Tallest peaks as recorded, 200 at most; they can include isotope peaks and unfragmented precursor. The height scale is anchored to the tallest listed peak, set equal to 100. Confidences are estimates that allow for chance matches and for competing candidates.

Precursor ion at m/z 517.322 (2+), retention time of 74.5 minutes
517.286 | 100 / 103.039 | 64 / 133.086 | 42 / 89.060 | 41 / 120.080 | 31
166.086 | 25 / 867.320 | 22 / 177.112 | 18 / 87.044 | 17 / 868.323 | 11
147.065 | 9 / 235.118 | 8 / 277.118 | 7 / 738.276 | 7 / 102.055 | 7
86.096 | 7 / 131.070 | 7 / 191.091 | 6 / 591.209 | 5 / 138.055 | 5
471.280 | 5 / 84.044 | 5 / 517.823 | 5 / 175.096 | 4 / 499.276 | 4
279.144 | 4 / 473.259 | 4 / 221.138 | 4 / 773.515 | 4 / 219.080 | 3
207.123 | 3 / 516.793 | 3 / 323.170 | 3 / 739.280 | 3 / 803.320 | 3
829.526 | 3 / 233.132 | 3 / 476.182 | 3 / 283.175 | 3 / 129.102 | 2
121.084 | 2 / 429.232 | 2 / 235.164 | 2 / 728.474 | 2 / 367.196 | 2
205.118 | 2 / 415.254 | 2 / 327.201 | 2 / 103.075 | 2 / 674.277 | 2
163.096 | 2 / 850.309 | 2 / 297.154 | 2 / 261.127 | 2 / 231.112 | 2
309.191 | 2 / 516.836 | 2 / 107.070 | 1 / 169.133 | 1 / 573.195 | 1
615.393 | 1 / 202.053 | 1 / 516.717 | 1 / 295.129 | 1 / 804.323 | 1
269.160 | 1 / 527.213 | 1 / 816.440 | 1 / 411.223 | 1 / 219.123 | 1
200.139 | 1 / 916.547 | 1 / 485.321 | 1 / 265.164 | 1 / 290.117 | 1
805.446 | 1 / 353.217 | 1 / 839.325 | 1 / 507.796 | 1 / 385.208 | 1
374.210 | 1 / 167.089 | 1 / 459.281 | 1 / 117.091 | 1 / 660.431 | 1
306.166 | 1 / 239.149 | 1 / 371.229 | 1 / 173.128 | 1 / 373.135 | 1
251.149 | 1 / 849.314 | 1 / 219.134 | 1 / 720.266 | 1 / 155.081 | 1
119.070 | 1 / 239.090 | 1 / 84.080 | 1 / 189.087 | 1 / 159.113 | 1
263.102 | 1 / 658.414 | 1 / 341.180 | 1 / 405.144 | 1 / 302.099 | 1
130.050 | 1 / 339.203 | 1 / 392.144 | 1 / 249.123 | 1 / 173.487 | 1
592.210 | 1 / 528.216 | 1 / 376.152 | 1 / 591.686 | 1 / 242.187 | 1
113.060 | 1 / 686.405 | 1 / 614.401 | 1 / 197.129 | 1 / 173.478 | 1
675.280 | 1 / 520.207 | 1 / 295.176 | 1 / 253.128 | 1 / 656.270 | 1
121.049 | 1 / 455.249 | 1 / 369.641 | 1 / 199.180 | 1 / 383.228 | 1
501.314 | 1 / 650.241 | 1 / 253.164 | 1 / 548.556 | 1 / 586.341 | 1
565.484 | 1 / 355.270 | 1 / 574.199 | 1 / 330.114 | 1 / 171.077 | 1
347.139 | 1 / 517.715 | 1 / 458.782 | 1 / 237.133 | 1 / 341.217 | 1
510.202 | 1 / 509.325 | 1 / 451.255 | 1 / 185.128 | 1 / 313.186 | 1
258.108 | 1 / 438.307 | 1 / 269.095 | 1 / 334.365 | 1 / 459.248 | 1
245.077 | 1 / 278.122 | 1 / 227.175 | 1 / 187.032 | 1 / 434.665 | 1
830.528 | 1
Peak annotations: 84.080: imm. K-NH3 | 86.096: imm. L/I | 197.129: b2-CH4SO | 205.118: y2 | 233.132: a2 | 261.127: b2 | 306.166: y3 | 374.210: b3 | 438.307: b4-CH4SO | 458.782: b8++ | 485.321: parent-CH4SO++ | 615.393: b5 | 660.431: y6 | 728.474: b6 | 773.515: y7 | 829.526: b7 | 830.528: b7 M+1 | 916.547: b8
Proposed peptides:
- M[Oxidation]IIKLITSV	high, 90%
Modified residues: oxidation on M1
Bond coverage: 6 of 8
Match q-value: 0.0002
Order taken from the database: M1-I2, K4-L5
Apparently also in the isolation window: AM[Oxidation]AGEDFEF [z=2] - 166.086: y1 | 219.080: b2 | 290.117: b3 | 295.129: y2 | 347.139: b4 | 476.182: b5 | 591.209: b6 | 738.276: b7 | 867.320: b8

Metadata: Biological source: Homo sapiens. Conditions of this sample: run type: fraction series; strain: SK-N-MC expressing HLA-A*02:01; material: cells; health: Ewing sarcoma; treatment: untreated; extract: HLA class I peptides (bb7.2 immunoprecipitation); fraction: 4. The peptides were measured without protease digestion. MS instrument: Orbitrap Fusion.